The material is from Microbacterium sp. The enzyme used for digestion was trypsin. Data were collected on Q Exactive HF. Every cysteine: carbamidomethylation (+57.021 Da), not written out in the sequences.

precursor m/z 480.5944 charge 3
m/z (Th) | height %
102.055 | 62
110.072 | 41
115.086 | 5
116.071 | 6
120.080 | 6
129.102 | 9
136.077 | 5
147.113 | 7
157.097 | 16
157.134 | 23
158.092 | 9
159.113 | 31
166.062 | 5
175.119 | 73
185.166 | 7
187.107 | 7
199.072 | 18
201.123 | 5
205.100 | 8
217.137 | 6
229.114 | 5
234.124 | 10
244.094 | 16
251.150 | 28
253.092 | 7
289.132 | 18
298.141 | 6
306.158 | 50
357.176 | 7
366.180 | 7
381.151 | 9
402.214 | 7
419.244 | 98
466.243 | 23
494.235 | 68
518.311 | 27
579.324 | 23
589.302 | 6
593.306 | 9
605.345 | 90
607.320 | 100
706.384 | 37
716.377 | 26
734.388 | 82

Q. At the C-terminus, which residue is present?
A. That is arginine (R).

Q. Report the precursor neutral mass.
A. 1438.761 Da, i.e. (m/z − 1.00728) × 3.

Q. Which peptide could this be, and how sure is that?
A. LHDGALVESVLMR
Match confidence: 0.99

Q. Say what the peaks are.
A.
175.119 → y1
306.158 → y2
419.244 → y3
518.311 → y4
605.345 → y5
734.388 → y6
251.150 → b2
366.180 → b3
494.235 → b5
607.320 → b6
706.384 → b7
158.092 → y1-NH3
289.132 → y2-NH3
402.214 → y3-NH3
716.377 → y6-H2O
466.243 → a5
579.324 → a6
159.113 → SV-CO internal
187.107 → SV internal
244.094 → DGA internal
253.092 → HD internal
357.176 → DGAL internal
381.151 → HDGA internal
102.055 → imm. E
110.072 → imm. H